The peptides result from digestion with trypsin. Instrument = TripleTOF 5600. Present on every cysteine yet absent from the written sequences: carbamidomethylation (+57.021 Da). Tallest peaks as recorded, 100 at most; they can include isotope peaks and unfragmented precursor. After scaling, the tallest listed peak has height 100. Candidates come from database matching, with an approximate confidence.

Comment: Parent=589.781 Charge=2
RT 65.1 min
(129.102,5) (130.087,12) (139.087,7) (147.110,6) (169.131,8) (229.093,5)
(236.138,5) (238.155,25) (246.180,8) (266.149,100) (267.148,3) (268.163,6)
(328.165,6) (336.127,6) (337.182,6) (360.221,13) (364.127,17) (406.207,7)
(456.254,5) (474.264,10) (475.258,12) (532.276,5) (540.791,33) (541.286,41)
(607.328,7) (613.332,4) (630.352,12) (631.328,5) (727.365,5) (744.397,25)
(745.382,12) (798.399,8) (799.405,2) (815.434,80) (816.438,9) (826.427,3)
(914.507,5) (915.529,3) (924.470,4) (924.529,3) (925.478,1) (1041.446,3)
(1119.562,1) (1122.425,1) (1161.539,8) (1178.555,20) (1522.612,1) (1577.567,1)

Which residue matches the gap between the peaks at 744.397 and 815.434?
They sit 71.037 apart, and that matches alanine (A) (residue mass 71.037).

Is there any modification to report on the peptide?
Yes, the following: phosphorylation on S1.

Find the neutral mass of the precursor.
1177.547 Da, calculated as (m/z − 1.00728) × 2.

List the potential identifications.
* S[Phospho]PVANGVNGGVK | high

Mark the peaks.
b3-H3PO4 266.149, y9 815.434, parent-H3PO4^2+ 540.791, y8 744.397, parent 1178.555, b3 364.127, y4 360.221, y7 630.352, y1-NH3 130.087, y5 474.264, y9 isotope 816.438, y2 246.180, y9-NH3 798.399, b7-H3PO4 607.328, a3 336.127, int. PVA 268.163, b4-H3PO4 337.182, y1 147.110, y1-H2O 129.102, int. NGG 229.093, y10 914.507, y8-NH3 727.365, y7-NH3 613.332, y9-NH3 isotope 799.405

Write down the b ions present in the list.
b3.